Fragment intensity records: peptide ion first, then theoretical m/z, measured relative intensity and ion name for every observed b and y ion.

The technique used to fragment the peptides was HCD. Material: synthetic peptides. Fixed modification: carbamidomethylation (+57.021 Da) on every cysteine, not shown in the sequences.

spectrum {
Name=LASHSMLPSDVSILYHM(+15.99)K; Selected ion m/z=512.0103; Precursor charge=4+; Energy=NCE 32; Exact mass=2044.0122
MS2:
147.113: 5.0 [y1]
185.128: 12.0 [b2]
248.629: 3.0 [b5++]
294.148: 37.0 [y2]
297.639: 3.0 [y4++]
314.150: 5.0 [b6++]
354.181: 10.0 [y5++]
409.219: 10.0 [b4]
431.207: 51.0 [y3]
435.888: 32.0 [y11+++]
454.239: 18.0 [y7++]
496.251: 23.0 [b5]
503.773: 14.0 [y8++]
520.247: 5.0 [b10++]
561.287: 12.0 [y9++]
594.270: 77.0 [y4]
604.803: 27.0 [y10++]
627.292: 100.0 [b6]
653.329: 57.0 [y11++]
707.354: 69.0 [y5]
740.376: 57.0 [b7]
820.439: 21.0 [y6]
907.471: 54.0 [y7]
1006.539: 4.0 [y8]
1039.488: 12.0 [b10]
1121.566: 9.0 [y9]
1208.598: 10.0 [y10]
}

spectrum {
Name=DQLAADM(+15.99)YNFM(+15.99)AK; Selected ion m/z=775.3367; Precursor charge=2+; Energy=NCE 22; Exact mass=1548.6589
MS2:
147.113: 6.0 [y1]
218.150: 12.0 [y2]
244.093: 100.0 [b2]
357.177: 72.0 [b3]
365.185: 13.0 [y3]
428.214: 45.0 [b4]
499.251: 19.0 [b5]
512.254: 12.0 [y4]
526.215: 1.0 [y8++]
561.733: 4.0 [y9++]
597.252: 8.0 [y10++]
614.278: 5.0 [b6]
626.297: 14.0 [y5]
653.794: 48.0 [y11++]
717.823: 3.0 [y12++]
761.313: 6.0 [b7]
789.360: 14.0 [y6]
924.377: 4.0 [b8]
936.395: 13.0 [y7]
1038.420: 3.0 [b9]
1051.422: 44.0 [y8]
1122.459: 68.0 [y9]
1185.488: 4.0 [b10]
1193.497: 59.0 [y10]
1306.581: 17.0 [y11]
1332.524: 3.0 [b11]
1403.561: 2.0 [b12]
}

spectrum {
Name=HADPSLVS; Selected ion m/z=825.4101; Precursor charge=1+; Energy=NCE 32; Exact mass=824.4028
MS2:
209.103: 37.0 [b2]
324.130: 100.0 [b3]
421.183: 6.0 [b4]
502.287: 17.0 [y5]
508.215: 16.0 [b5]
617.314: 5.0 [y6]
621.299: 39.0 [b6]
720.367: 53.0 [b7]
}

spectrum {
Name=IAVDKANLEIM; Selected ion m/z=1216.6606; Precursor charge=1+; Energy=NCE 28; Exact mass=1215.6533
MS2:
185.128: 12.0 [b2]
284.197: 7.0 [b3]
399.224: 20.0 [b4]
527.319: 29.0 [b5]
598.356: 69.0 [b6]
712.399: 51.0 [b7]
818.444: 17.0 [y7]
825.483: 79.0 [b8]
933.471: 11.0 [y8]
954.525: 92.0 [b9]
1032.539: 10.0 [y9]
1067.609: 100.0 [b10]
}